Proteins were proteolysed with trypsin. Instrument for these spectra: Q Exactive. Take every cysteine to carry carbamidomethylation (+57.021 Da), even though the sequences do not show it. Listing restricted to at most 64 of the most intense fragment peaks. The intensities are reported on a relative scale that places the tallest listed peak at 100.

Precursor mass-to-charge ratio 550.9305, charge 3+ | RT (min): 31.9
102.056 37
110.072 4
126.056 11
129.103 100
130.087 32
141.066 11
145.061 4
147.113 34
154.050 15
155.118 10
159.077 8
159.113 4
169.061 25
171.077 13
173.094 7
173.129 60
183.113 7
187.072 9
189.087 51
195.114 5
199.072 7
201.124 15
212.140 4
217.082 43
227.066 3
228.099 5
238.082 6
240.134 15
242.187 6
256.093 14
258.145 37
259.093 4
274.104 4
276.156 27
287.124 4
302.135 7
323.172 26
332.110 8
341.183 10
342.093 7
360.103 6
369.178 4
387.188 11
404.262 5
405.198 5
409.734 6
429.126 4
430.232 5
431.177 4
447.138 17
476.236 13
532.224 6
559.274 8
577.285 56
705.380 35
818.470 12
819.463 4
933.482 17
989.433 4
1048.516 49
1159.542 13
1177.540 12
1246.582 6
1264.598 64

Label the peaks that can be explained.
y1 147.113 | y2 276.156 | y3 405.198 | y4 476.236 | y5 577.285 | y6 705.380 | y7 818.470 | y7(2+) 409.734 | y8 933.482 | y9 1048.516 | y11 1264.598 | b2 187.072 | b3 274.104 | b4 387.188 | b12 1246.582 | y1-18 129.103 | y1-17 130.087 | y2-18 258.145 | y5-18 559.274 | y10-18 1159.542 | b2-18 169.061 | b3-18 256.093 | b4-18 369.178 | a1 102.056 | a2 159.077 | int(GS) 145.061 | int(TA) 173.094 | int(SL-28) 173.129 | int(SL-18) 183.113 | int(SE-28) 189.087 | int(SE-18) 199.072 | int(SL) 201.124 | int(SE) 217.082 | int(LK) 242.187 | int(EE) 259.093 | int(TAE) 302.135 | int(SED) 332.110 | int(EDD-18) 342.093 | int(EDD) 360.103 | int(KTAE) 430.232 | int(TAEE) 431.177 | int(SEDD) 447.138

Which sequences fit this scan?
EGSLSEDDLKTAEEK (0.99)